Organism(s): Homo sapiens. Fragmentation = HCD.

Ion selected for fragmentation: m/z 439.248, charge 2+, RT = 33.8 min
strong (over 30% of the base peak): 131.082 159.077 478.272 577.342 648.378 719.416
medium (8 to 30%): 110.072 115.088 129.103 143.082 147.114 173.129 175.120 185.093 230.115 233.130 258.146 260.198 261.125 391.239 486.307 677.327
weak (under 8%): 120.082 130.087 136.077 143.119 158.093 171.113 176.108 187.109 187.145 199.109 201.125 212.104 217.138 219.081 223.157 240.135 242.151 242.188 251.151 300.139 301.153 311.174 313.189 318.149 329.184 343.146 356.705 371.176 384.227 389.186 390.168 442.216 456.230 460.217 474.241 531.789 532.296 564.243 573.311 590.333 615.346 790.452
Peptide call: SAAAVSMLK
Certainty: 0.99
Other possibilities: none found
Modifications: none | Calculated monoisotopic mass: 876.4739 Da | Measured neutral mass: 876.481 Da
Fragment matches: int AA-28 115.09; y1-18 129.10; y1-17 130.09; a2 131.08; int AA 143.08; int AV-28 143.12; y1 147.11; b2 159.08; int AV 171.11; int VS 187.11; b3-18 212.10; int SM 219.08; b3 230.12; int AVS-18 240.14; int AAV 242.15; y2-18 242.19; int AVS 258.15; y2 260.20; int VSM-18 300.14; b4 301.15; int AAAV 313.19; int VSM 318.15; int AAVS 329.18; int AVSM 389.19; y3 391.24; y4 478.27; y5 577.34; y6 648.38; y7 719.42; y8 790.45